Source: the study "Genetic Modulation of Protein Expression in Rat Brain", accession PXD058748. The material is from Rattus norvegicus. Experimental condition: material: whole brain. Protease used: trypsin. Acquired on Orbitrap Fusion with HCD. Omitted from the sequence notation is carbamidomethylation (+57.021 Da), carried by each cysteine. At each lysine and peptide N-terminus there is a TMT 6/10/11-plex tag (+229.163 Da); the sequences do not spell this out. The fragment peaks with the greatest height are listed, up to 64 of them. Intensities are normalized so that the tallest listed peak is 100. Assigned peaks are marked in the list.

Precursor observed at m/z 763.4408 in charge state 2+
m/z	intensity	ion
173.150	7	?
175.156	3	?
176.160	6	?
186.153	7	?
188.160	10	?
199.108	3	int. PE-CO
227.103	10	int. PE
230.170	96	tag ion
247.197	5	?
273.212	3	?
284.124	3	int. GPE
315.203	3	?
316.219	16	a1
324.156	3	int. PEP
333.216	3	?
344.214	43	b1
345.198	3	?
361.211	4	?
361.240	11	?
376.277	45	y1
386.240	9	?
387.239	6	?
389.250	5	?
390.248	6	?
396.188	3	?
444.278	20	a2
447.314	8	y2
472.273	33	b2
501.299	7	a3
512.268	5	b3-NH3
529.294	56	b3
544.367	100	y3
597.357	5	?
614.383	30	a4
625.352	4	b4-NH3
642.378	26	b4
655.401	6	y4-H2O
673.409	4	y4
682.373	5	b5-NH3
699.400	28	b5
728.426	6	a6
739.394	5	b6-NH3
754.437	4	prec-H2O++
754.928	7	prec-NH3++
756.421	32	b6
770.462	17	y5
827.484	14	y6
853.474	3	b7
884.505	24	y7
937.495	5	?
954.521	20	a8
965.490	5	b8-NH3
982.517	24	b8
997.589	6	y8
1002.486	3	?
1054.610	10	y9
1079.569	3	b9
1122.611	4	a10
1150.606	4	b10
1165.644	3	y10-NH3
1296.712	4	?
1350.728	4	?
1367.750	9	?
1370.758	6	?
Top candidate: NQGLGGPEPAK
Conf.: near certain
Elemental formula: C61[13C]8H114N16[15N]2O20
Error: +0.3 ppm
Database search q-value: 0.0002
From protein: Microtubule-associated protein 6 (Map6, Q63560)
Measured neutral mass: 1524.867 Da